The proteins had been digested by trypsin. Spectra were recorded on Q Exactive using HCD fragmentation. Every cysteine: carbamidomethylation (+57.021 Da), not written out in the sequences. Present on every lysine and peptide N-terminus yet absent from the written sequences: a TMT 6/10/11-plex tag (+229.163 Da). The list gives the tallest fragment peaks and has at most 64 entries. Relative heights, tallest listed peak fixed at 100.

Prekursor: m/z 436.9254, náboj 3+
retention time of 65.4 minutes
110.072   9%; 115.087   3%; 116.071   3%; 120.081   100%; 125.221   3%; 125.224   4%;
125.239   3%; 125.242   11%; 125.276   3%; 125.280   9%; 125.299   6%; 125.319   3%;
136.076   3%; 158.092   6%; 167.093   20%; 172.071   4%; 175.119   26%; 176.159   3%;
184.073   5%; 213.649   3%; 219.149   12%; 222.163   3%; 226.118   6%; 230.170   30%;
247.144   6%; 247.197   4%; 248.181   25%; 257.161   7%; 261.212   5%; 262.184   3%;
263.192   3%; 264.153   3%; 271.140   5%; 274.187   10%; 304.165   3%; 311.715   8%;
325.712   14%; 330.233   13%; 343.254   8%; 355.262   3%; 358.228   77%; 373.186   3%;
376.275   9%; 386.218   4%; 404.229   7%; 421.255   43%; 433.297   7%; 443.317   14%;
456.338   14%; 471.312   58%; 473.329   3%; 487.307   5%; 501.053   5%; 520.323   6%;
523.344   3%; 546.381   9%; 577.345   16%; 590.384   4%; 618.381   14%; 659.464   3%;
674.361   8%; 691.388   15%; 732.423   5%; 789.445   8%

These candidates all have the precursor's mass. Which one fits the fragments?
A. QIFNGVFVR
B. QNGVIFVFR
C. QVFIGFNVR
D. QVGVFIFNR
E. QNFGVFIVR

A. Matched b and y fragment ions: 11 for A, 3 for B, 3 for C, 2 for D and 3 for E.

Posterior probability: 0.99
Ion assignments:
  120.081 immonium F
  358.228 b1+
  471.312 b2+
  421.255 y3+
  230.170 whole tag
  175.119 y1+
  577.345 y5+
  691.388 y6+
  618.381 b3+
  443.317 a2+
  330.233 a1+
  219.149 VF-CO internal
  274.187 y2+
  674.361 y6-NH3+
  789.445 b5+
  404.229 y3-NH3+
  257.161 y2-NH3+
  520.323 y4+
  247.144 VF internal
  158.092 y1-NH3+
  271.140 NGV internal
  732.423 b4+
  172.071 NG internal
  590.384 a3+
  304.165 GVF internal